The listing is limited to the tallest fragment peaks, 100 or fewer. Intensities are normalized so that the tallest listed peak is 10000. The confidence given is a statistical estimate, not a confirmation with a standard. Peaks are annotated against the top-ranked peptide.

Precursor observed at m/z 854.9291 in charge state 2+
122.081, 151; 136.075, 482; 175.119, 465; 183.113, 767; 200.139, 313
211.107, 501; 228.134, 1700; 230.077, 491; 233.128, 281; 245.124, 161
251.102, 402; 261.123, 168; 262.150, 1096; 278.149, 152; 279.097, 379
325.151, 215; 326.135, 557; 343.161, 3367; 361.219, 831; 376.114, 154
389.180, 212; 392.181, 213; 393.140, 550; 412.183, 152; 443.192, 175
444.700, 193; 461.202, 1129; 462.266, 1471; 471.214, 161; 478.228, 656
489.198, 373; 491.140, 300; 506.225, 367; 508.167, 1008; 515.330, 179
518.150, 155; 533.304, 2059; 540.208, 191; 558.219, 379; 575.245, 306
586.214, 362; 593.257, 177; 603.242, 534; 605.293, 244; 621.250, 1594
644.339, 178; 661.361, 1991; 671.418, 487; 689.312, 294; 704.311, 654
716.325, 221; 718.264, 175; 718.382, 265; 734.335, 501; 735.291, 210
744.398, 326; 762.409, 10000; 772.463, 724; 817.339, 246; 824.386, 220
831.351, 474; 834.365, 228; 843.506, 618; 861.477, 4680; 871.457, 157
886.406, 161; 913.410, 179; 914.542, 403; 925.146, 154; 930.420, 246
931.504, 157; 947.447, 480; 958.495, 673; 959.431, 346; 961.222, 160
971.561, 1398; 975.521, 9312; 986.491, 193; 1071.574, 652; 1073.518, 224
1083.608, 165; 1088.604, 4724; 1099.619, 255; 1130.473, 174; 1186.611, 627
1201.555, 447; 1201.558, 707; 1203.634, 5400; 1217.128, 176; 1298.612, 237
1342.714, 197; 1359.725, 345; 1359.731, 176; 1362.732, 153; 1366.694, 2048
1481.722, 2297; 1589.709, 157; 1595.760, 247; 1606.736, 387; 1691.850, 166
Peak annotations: 175.12: y1; 262.15: y2; 361.22: y3; 462.27: y4; 533.30: y5; 661.36: y6; 762.41: y7; 861.48: y8; 975.52: y9; 1088.60: y10; 1203.63: y11; 1366.69: y12; 1481.72: y13; 1595.76: y14; 228.13: b2; 343.16: b3; 506.23: b4; 621.25: b5; 734.34: b6; 947.45: b8; 245.12: y2-NH3; 644.34: y6-NH3; 744.40: y7-H2O; 958.50: y9-NH3; 1071.57: y10-NH3; 1186.61: y11-NH3; 211.11: b2-NH3; 325.15: b3-H2O; 326.14: b3-NH3; 489.20: b4-NH3; 603.24: b5-H2O; 716.33: b6-H2O; 831.35: b7-NH3; 930.42: b8-NH3; 200.14: a2; 478.23: a4; 593.26: a5; 230.08: internal-ND; 251.10: internal-DY-CO; 279.10: internal-DY; 392.18: internal-YDL; 393.14: internal-NDY; 508.17: internal-NDYD; 136.08: imm Y
Call: LNDYDLNVTQATVSR
How sure: 0.99
Cleavages seen: 14 of 14
Protein match: Arginine repressor (argR, P63579)
Protein's organism: Staphylococcus aureus
Neutral mass: 1707.844 Da
Stretches of unproven order: none
Likely co-fragmented peptide: VESHNHPSAIEPYQGAATGVGGIIR (3+), giving 515.33: y5; 671.42: y7; 704.31: b6; 772.46: y8; 843.51: y9; 914.54: y10; 959.43: b9; 971.56: y11; 1099.62: y12; 1201.56: b11; 1298.61: b12; 1359.73: y14

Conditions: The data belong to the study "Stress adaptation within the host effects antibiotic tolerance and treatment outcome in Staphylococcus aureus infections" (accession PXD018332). Source organism: Staphylococcus aureus. Insoluble protein fraction digested with trypsin by microwave-assisted digestion (60°C, 30 min), dried, dissolved in 0.1% formic acid; nanoAcquity UPLC coupled to Q Exactive, HCD fragmentation. Sample conditions: extract: insoluble protein fraction, trypsin digest. Digest: trypsin. Instrument of acquisition: Q Exactive.